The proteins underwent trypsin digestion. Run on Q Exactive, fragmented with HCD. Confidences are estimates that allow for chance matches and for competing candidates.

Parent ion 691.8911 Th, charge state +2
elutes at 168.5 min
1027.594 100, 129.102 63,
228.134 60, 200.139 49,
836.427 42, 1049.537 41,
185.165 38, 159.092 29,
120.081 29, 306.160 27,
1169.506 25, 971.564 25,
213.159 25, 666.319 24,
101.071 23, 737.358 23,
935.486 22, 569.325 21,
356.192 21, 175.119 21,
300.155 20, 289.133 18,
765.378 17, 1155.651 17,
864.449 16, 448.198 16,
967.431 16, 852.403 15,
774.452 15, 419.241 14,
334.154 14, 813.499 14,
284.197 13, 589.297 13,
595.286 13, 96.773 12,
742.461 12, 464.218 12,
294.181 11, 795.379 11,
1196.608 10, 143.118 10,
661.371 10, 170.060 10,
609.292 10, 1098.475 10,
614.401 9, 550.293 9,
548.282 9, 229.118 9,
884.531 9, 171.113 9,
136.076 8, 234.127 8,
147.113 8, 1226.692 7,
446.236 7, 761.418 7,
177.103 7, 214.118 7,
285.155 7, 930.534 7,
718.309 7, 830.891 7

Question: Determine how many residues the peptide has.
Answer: 12 amino acid residues.

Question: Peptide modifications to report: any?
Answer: Yes. Modification list: carbamidomethylation on the N-terminus.

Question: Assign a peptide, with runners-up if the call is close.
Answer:
* (+57.02)-VAQPGVLLEPFR, probability 0.85

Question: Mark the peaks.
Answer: 101.071 = Q immonium; 120.081 = F immonium; 129.102 = a(1); 175.119 = y(1); 200.139 = a(2); 228.134 = b(2); 356.192 = b(3); 419.241 = y(3); 548.282 = y(4); 569.325 = y(10)-H2O++; 661.371 = y(5); 774.452 = y(6); 930.534 = y(8); 1027.594 = y(9); 1155.651 = y(10); 1226.692 = y(11)

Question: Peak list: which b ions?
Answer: b2 and b3.

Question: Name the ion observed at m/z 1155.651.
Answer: Assignment for m/z 1155.651: y(10), i.e. the last 10 residues (QPGVLLEPFR), charge 1+.

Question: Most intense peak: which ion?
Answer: m/z 1027.594 represents y(9), namely the last 9 residues (PGVLLEPFR), charge 1+.